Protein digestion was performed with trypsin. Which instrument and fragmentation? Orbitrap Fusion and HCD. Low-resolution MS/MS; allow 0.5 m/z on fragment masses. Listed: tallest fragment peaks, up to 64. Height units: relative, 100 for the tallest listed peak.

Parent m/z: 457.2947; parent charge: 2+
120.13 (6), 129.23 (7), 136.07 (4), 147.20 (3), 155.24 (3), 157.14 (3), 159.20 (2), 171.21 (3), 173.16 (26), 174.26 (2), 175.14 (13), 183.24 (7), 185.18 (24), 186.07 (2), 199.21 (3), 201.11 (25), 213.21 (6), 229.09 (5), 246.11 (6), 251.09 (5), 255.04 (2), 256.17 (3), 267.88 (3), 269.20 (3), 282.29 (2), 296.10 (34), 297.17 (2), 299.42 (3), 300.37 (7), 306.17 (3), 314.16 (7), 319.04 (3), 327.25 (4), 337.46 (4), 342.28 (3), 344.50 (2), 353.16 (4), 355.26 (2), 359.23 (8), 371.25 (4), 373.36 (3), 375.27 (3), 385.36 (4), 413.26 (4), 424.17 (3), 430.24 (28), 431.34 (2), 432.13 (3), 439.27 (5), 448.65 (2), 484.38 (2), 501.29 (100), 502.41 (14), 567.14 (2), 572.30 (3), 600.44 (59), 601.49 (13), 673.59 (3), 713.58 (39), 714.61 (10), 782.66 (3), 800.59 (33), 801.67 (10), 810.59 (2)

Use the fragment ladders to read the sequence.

For the precursor at m/z 457.2947 in charge state 2+, the neutral mass is 912.575 Da.

Reading from the C-terminal end, the y series starts at water plus a proton (19.018):
y1 175.14: +156.12 = R
y2 246.11: +70.97 = A
y3 359.23: +113.12 = L/I
y4 430.24: +71.01 = A
y5 501.29: +71.05 = A
y6 600.44: +99.15 = V
y7 713.58: +113.14 = L/I
y8 800.59: +87.01 = S
Gap from the last y ion to MH+: 112.99 = L/I

b ions, from the N-terminus, starting at a proton (1.007):
b2 201.11: +200.10 = maybe A + E, or L/I + S, or T + V; order not shown
b3 314.16: +113.05 = L/I
b5 484.38: +170.22 = maybe A + V, or G + L/I; order not shown

The match is the peptide ISLVAAIAR. Its calculated mass is 912.576 Da. These steps cannot tell L from I.

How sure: 99%
Fragment annotation: y1-H2O+ = 157.14; a2+ = 173.16; y1+ = 175.14; b2+ = 201.11; y2-NH3+ = 229.09; y2+ = 246.11; b3-H2O+ = 296.10; b3+ = 314.16; y3+ = 359.23; y4+ = 430.24; y4+ iso1 = 431.34; b5+ = 484.38; y5+ = 501.29; y5+ iso1 = 502.41; y6+ = 600.44; y6+ iso1 = 601.49; y7+ = 713.58; y7+ iso1 = 714.61; y8+ = 800.59; y8+ iso1 = 801.67